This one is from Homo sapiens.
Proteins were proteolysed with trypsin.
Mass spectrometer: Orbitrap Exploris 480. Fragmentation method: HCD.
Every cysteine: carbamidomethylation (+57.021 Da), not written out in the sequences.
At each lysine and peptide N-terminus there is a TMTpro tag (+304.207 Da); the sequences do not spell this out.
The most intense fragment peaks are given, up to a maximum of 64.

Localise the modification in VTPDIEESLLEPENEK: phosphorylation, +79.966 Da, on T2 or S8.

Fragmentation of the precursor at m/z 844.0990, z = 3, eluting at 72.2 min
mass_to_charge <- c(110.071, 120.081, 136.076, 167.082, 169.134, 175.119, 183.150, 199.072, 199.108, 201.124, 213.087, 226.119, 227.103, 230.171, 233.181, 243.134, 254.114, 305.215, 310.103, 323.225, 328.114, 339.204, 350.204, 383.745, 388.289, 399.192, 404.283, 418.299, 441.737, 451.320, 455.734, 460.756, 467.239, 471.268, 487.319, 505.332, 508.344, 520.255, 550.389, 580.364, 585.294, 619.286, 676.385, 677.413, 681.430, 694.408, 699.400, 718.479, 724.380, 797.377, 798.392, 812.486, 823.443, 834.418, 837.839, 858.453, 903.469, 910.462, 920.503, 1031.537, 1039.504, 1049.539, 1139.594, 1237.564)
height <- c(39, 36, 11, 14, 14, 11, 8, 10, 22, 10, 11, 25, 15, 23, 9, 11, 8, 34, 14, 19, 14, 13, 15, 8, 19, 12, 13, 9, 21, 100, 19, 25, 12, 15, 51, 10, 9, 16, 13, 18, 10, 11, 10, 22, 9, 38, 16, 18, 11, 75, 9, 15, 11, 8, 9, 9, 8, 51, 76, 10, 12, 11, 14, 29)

T2 fits b_4 at 797.377, b_5 at 910.462 and b_6 at 1039.504; the alternative, S8, fails to. Modification site T2, peptide VT(ph)PDIEESLLEPENEK.

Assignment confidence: 99%
Peak annotations: int EP-CO at 199.11, int SL at 201.12, int PD at 213.09, int EP at 227.10, int IE at 243.13, tag ion at 305.22, b_1 at 404.28, y_1 at 451.32, y_5^2 at 460.76, b_2-H3PO4 at 487.32, y_2 at 580.36, b_2 at 585.29, y_3 at 694.41, b_4-H3PO4 at 699.40, b_4 at 797.38, b_5-H3PO4 at 812.49, y_4 at 823.44, y_12-H2O^2 at 858.45, y_5-NH3 at 903.47, b_5 at 910.46, y_5 at 920.50, y_6-H2O at 1031.54, b_6 at 1039.50, y_6 at 1049.54, b_8-H2O at 1237.56